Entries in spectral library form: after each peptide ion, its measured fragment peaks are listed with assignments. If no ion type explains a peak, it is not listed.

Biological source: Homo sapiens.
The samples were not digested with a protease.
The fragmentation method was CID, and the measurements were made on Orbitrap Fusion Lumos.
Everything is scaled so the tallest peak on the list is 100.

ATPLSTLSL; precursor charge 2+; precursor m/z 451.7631
219.135 <26> = y2
332.219 <71> = y3
355.234 <10> = a4
383.229 <51> = b4
433.267 <100> = y4
470.262 <93> = b5
520.299 <84> = y5
553.297 <17> = b6-18
571.310 <67> = b6
666.386 <14> = b7-18
684.395 <19> = b7
730.436 <31> = y7
771.428 <14> = b8
Est. probability: 98%

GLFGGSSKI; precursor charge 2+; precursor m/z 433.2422
132.102 <9> = y1
143.118 <14> = a2
171.113 <6> = b2
260.197 <2> = y2
303.167 <2> = int SSK
318.182 <13> = b3
347.208 <3> = a4
347.230 <2> = y3
348.191 <42> = y7^2+
358.690 <7> = b8-18^2+
367.696 <40> = b8^2+
375.204 <8> = b4
491.284 <11> = y5
548.305 <31> = y6
588.278 <3> = b7-18
606.290 <5> = b7
695.375 <41> = y7
734.386 <100> = b8
Est. probability: 99%

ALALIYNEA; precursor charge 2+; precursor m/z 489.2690
201.087 <3> = y2-18
256.166 <17> = b3
333.141 <38> = y3
341.255 <20> = a4
369.250 <82> = b4
407.156 <11> = int YNE
496.205 <100> = y4
609.289 <35> = y5
645.399 <49> = b6
888.487 <16> = b8
Est. probability: 99%

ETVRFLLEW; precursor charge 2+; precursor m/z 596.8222
205.098 <29> = y1
243.135 <8> = int LE
316.130 <46> = y2-18
334.140 <21> = y2
421.254 <5> = b7-18^2+
429.214 <3> = y3-18
447.225 <29> = y3
468.258 <3> = b4-18
485.772 <6> = b8-18^2+
486.269 <9> = b4
494.779 <7> = b8^2+
560.311 <2> = y4
633.338 <3> = b5
707.378 <8> = y5
728.411 <24> = b6-18
746.423 <38> = b6
841.496 <44> = b7-18
859.507 <61> = b7
863.479 <6> = y6
962.550 <4> = y7
970.539 <68> = b8-18
988.550 <100> = b8
Est. probability: 99%